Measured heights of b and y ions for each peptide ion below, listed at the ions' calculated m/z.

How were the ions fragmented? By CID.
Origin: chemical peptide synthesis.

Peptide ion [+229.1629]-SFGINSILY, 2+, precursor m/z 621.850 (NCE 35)
295.165[478] (y2)
634.376[43] (b4)
835.451[43] (b6)
948.535[999] (b7)
1061.619[87] (b8)

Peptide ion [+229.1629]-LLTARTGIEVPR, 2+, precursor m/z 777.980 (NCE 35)
272.172[91] (y2)
343.254[91] (b1)
371.240[545] (y3)
456.338[91] (b2)
500.283[30] (y4)
557.386[61] (b3)
592.864[272] (b9^2)
606.857[61] (y11^2)
613.367[30] (y5)
628.423[91] (b4)
642.398[303] (b10^2)
670.388[91] (y6)
690.924[212] (b11^2)
771.436[91] (y7)
998.574[30] (y9)
1055.677[61] (b8)
1099.622[30] (y10)
1184.720[999] (b9)
1283.788[242] (b10)
1380.841[91] (b11)

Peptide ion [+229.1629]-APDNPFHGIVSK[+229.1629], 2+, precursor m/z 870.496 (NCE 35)
301.207[370] (b1)
376.276[435] (y1)
398.260[64] (b2)
463.308[338] (y2)
508.808[16] (y7^2)
513.287[999] (b3)
533.269[32] (b8^2)
557.335[500] (y8^2)
562.376[274] (y3)
589.811[16] (b9^2)
614.356[161] (y9^2)
627.330[370] (b4)
639.346[32] (b10^2)
671.869[290] (y10^2)
675.460[161] (y4)
720.396[919] (y11^2)
724.383[97] (b5)
732.482[822] (y5)
1008.510[274] (b7)
1016.609[81] (y7)
1065.531[48] (b8)
1113.662[451] (y8)
1178.616[129] (b9)
1227.705[854] (y9)
1277.684[258] (b10)
1364.716[177] (b11)
1439.784[419] (y11)

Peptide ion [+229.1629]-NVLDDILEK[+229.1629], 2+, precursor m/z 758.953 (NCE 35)
344.213[260] (b1)
376.276[390] (y1)
443.282[300] (b2)
505.318[240] (y2)
556.366[190] (b3)
587.350[20] (y8^2)
618.402[300] (y3)
671.393[939] (b4)
731.486[889] (y4)
786.419[999] (b5)
846.513[809] (y5)
899.504[250] (b6)
961.540[300] (y6)
1012.588[200] (b7)
1074.624[450] (y7)
1141.630[270] (b8)
1173.693[150] (y8)

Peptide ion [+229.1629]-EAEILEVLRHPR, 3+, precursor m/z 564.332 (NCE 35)
175.119[91] (y1)
272.172[272] (y2)
339.712[36] (y5^2)
359.213[182] (b1)
389.246[799] (y6^2)
409.231[309] (y3)
430.250[164] (b2)
453.767[54] (y7^2)
559.292[200] (b3)
566.851[36] (y9^2)
631.372[73] (y10^2)
641.882[999] (b9^2)
666.891[436] (y11^2)
672.377[636] (b4)
678.416[73] (y5)
710.411[781] (b10^2)
758.938[436] (b11^2)
777.484[54] (y6)
785.461[272] (b5)
906.527[36] (y7)
914.503[418] (b6)
1013.572[109] (b7)
1126.656[54] (b8)
1282.757[36] (b9)

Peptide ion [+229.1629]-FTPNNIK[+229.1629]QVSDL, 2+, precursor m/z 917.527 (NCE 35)
377.239[80] (b1)
459.777[10] (y6^2)
478.286[120] (b2)
637.387[110] (b7^2)
678.888[10] (y10^2)
689.382[20] (b4)
701.416[290] (b8^2)
729.412[80] (y11^2)
750.951[260] (b9^2)
794.467[150] (b10^2)
803.425[100] (b5)
851.980[999] (b11^2)
1031.630[30] (y7)
1145.673[20] (y8)
1259.716[10] (y9)
1273.767[20] (b7)
1356.768[150] (y10)
1457.816[60] (y11)

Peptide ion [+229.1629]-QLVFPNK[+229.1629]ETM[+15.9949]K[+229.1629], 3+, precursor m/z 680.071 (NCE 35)
358.229[500] (b1)
471.313[500] (b2)
570.381[999] (b3)
643.405[500] (b7^2)
661.381[500] (y7^2)
707.927[500] (b8^2)
717.450[500] (b4)
784.450[500] (y9^2)
840.992[999] (y10^2)

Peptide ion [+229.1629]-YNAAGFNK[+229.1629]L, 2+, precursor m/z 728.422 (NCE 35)
393.234[270] (b1)
489.360[160] (y2)
507.276[370] (b2)
532.309[10] (y8^2)
578.314[450] (b3)
603.403[260] (y3)
649.351[749] (b4)
662.874[999] (b8^2)
706.372[470] (b5)
750.471[120] (y4)
807.493[559] (y5)
853.441[170] (b6)
878.530[559] (y6)
949.567[320] (y7)
967.484[130] (b7)
1063.610[559] (y8)

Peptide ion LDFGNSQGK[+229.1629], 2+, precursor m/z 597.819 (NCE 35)
229.118[20] (b2)
324.698[10] (y4^2)
376.276[280] (y1)
381.719[20] (y5^2)
410.230[30] (y6^2)
433.297[999] (y2)
483.764[959] (y7^2)
541.277[70] (y8^2)
547.251[220] (b5)
561.356[490] (y3)
634.283[100] (b6)
648.388[370] (y4)
762.342[360] (b7)
819.452[310] (y6)
966.521[40] (y7)

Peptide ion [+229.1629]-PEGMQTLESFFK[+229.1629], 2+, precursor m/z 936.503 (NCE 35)
327.223[10] (b1)
376.276[649] (y1)
456.266[599] (b2)
513.287[280] (b3)
523.344[450] (y2)
614.842[20] (y8^2)
644.328[340] (b4)
670.413[340] (y3)
680.363[30] (y9^2)
708.873[20] (y10^2)
757.445[999] (y4)
772.386[519] (b5)
773.395[170] (y11^2)
873.434[400] (b6)
886.487[779] (y5)
986.518[340] (b7)
999.571[370] (y6)
1100.619[500] (y7)
1115.560[779] (b8)
1202.592[230] (b9)
1228.677[260] (y8)
1349.661[170] (b10)
1359.718[130] (y9)
1416.740[619] (y10)
1496.729[320] (b11)
1545.782[60] (y11)

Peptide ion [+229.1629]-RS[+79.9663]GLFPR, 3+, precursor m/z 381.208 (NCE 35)
175.119[100] (y1)
193.639[310] (b1^2)
210.124[30] (y3^2)
266.666[20] (y4^2)
272.172[320] (y2)
277.138[889] (b2^2)
305.649[150] (b3^2)
362.191[999] (b4^2)
386.271[90] (b1)
419.240[939] (y3)
435.725[350] (b5^2)
484.252[60] (b6^2)
532.324[120] (y4)
589.346[669] (y5)

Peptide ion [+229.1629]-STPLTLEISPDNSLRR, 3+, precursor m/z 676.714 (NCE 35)
266.172[20] (y4^2)
317.202[50] (b1)
323.193[919] (y5^2)
331.220[20] (y2)
380.707[20] (y6^2)
418.250[160] (b2)
429.233[210] (y7^2)
444.304[20] (y3)
472.749[140] (y8^2)
515.303[20] (b3)
529.291[729] (y9^2)
531.336[40] (y4)
593.812[60] (y10^2)
628.387[350] (b4)
645.379[170] (y5)
650.354[80] (y11^2)
700.878[60] (y12^2)
729.434[420] (b5)
757.420[30] (y13^2)
760.406[30] (y6)
805.947[310] (y14^2)
842.518[230] (b6)
856.471[140] (y15^2)
857.459[170] (y7)
927.512[999] (b15^2)
944.491[90] (y8)
971.561[669] (b7)
1057.575[40] (y9)
1084.645[140] (b8)
1171.677[120] (b9)
1186.617[20] (y10)
1383.757[290] (b11)